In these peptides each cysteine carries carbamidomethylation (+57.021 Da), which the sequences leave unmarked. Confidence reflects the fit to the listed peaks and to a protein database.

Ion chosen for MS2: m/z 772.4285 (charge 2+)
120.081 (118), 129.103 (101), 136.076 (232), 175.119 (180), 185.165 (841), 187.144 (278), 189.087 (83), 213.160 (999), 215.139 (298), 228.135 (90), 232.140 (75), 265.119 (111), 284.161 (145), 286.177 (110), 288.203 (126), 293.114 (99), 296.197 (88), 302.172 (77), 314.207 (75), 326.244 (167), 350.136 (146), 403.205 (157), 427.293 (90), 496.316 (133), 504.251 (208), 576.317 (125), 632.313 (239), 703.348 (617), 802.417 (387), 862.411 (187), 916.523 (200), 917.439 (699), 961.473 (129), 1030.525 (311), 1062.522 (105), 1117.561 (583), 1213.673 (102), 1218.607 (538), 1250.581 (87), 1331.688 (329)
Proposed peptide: LVLTSLDVAQTGGNR (prob. 99%)
Molecular formula: C65H114N20O23
Precursor error: +3.8 ppm
Share of listed intensity explained: 78%
Backbone bonds with an ion: 11 of 14
Source protein: DUF2125 domain-containing protein (Pden_4948, A1BBW4)
Location: 148-162
Organism: Paracoccus denitrificans
Identified fragments:
b2: 213.160
a2: 185.165
y9: 917.439
y7: 703.348
y11: 1117.561
y12: 1218.607
y8: 802.417
y13: 1331.688
y10: 1030.525
int LT: 215.139
int LT-CO: 187.144
y6: 632.313
y5: 504.251
y1: 175.119
b3: 326.244
y4: 403.205
int LTS-H2O: 284.161
b5-H2O: 496.316
b4: 427.293
int VLT-H2O: 296.197
int TS: 189.087
int LTS: 302.172
int VLT: 314.207

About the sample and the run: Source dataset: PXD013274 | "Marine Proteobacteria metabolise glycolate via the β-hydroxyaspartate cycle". The sample was prepared from Paracoccus denitrificans PD1222. Mid-exponential cells in minimal medium with succinate or glycolate; SDS lysis with heat and sonication, TCEP reduction, iodoacetamide alkylation, SP3 cleanup, trypsin digestion, C18 desalting; LC-MS/MS on Q Exactive. Experimental condition: strain: PD1222; material: cells; time: mid-exponential phase; extract: SDS lysate, tryptic peptides (SP3). The protease used was trypsin. Acquired on Q Exactive.